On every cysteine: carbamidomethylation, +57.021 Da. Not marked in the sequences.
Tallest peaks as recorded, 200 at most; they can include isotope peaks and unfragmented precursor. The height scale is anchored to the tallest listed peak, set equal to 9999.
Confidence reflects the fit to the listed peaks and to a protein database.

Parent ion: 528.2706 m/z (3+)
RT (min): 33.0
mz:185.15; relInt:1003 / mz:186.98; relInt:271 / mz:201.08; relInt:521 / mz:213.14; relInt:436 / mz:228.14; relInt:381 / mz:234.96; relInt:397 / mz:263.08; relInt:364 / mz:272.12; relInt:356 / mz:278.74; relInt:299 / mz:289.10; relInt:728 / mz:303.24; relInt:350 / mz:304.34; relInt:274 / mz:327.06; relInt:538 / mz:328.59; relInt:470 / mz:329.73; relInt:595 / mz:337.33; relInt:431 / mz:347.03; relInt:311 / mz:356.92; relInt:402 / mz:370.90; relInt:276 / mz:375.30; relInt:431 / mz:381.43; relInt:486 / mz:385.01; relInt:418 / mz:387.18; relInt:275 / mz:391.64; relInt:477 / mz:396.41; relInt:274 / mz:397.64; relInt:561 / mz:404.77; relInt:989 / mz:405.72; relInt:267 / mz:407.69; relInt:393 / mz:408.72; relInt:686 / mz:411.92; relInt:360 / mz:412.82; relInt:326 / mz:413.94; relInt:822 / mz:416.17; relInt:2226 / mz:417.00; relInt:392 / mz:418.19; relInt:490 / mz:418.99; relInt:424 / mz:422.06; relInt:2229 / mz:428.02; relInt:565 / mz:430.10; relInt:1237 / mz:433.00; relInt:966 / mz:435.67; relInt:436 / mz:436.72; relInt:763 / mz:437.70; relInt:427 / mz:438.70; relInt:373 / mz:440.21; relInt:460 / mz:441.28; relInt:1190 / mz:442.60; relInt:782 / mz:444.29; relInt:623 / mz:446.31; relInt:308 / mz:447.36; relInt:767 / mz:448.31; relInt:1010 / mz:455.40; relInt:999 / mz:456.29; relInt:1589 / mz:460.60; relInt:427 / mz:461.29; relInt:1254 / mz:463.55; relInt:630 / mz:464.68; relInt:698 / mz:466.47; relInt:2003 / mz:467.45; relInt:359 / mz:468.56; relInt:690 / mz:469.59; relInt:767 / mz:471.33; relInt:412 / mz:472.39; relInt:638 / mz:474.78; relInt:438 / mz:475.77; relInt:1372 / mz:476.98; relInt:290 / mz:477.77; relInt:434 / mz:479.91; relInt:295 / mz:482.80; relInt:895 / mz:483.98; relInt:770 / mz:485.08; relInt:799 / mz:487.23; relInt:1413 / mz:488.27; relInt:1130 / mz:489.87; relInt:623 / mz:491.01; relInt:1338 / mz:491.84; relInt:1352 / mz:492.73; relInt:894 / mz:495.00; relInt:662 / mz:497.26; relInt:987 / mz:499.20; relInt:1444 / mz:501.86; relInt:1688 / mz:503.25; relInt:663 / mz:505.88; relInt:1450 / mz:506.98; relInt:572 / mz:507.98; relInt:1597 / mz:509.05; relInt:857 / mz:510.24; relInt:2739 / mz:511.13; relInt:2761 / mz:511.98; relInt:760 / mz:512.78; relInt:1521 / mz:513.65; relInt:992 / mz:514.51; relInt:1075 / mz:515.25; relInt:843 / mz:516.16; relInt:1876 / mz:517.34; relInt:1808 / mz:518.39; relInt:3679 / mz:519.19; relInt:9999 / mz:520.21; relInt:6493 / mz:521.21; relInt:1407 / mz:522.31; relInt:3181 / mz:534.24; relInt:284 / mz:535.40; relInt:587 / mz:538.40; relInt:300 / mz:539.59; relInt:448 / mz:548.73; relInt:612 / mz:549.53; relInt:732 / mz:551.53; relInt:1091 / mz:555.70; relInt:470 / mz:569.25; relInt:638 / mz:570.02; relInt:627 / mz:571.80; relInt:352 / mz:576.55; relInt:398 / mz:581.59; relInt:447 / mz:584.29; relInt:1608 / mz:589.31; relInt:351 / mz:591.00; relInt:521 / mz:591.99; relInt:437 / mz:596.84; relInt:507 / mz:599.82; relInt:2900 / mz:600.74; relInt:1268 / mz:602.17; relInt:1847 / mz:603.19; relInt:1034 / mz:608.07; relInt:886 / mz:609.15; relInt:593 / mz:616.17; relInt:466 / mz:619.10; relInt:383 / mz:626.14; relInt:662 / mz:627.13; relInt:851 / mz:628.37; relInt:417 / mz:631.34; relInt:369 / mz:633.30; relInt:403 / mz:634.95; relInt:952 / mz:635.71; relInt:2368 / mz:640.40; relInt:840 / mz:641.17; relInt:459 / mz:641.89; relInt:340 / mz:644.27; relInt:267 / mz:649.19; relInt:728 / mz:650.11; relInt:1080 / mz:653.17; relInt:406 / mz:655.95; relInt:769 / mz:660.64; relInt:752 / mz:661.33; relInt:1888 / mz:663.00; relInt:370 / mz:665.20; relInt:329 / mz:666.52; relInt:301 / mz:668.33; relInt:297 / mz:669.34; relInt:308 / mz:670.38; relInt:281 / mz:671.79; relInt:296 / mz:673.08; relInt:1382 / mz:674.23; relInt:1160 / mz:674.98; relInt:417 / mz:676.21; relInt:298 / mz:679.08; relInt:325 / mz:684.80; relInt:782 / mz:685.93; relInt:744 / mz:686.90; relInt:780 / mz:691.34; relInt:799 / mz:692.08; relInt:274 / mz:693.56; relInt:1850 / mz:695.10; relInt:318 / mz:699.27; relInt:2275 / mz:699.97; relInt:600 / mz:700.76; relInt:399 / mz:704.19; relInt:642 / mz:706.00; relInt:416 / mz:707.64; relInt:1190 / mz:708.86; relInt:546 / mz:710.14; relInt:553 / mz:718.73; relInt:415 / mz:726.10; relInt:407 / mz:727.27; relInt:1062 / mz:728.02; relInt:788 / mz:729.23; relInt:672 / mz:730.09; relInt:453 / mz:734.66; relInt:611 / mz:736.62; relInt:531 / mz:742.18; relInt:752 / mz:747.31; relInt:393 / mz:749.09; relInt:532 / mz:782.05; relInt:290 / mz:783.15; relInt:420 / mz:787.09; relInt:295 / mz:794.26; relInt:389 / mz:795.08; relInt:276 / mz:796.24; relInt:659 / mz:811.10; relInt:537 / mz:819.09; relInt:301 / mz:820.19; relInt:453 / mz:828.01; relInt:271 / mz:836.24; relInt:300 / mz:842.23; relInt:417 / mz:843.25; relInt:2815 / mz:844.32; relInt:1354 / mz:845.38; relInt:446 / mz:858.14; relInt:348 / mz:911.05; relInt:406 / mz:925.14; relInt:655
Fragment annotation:
  416.17 y3
  487.23 y4
  602.17 y5
  673.08 y6
  843.25 y8
  422.06 y8(2+)
  584.29 b11(2+) or y5-18
  522.31 prec-18(3+)
  417.00 y3+i
  844.32 y8+i
Putative peptide: YVNHPEAVADAIQR
P(correct): 99%
Theoretical neutral mass: 1581.7900 Da
Error: +0.0 ppm
Explained intensity: 11%
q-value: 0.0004
Neutral mass: 1581.790 Da
Stretches of unproven order: Y1-E6, A7-V8, I12-R14

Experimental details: Proteolytic enzyme: trypsin. Frag. method: CID. MS2 resolution: low (0.5 m/z tolerance).